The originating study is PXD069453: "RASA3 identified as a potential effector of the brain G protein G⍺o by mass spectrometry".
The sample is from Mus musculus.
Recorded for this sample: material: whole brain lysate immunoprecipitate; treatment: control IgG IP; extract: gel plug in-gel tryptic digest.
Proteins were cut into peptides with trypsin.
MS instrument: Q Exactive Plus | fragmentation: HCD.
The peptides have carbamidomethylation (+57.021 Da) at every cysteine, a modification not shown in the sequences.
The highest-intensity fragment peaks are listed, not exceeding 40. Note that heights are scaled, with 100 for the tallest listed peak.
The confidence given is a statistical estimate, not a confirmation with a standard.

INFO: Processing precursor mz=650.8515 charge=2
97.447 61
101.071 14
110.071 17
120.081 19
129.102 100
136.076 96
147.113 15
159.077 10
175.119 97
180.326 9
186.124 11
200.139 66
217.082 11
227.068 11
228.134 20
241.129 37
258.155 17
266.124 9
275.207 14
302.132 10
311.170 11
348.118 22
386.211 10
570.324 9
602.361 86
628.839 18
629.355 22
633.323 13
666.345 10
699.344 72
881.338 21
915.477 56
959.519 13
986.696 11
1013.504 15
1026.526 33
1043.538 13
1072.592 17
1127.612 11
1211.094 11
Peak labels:
101.071  imm(Q)
175.119  y1
241.129  b2-NH3
258.155  b2
386.211  b3
602.361  y5
699.344  b6
915.477  y8
1013.504  b9
1026.526  y9-NH3
1043.538  y9
Peptide call: TRQPTDTNVIR, secure, 99%
Chemical formula: C53H93N19O19; Theoretical neutral mass: 1299.6895 Da; Precursor mass error: -0.8 ppm; Share of listed intensity explained: 40%; Bonds covered: 5 of 10; From protein: Tetratricopeptide repeat protein 9A (Ttc9, Q3V038); Location: 189-199; Protein's organism: Mus musculus; Stretches of unproven order: T1-R2, P4-D6, T7-V9